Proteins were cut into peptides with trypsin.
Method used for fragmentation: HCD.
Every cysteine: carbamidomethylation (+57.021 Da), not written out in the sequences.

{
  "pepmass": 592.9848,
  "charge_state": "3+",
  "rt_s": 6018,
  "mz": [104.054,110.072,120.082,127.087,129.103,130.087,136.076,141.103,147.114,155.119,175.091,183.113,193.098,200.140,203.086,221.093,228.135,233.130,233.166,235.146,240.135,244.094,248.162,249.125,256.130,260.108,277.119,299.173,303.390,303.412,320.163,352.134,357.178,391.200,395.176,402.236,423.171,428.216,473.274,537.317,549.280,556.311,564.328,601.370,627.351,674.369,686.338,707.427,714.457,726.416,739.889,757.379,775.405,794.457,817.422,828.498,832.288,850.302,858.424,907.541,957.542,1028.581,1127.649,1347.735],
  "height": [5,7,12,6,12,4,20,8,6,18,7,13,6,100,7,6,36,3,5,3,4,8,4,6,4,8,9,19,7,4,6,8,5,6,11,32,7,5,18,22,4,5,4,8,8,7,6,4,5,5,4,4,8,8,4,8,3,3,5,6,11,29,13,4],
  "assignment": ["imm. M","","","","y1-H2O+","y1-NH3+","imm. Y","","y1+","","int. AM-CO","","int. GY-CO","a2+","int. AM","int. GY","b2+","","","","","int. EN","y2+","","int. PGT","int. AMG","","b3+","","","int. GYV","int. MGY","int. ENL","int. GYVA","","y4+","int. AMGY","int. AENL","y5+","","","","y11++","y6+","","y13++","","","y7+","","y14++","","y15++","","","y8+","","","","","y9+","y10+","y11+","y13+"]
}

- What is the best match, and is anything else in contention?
    NIAMGYVAENLKAPGTK: 99%

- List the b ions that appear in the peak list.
  b2 and b3.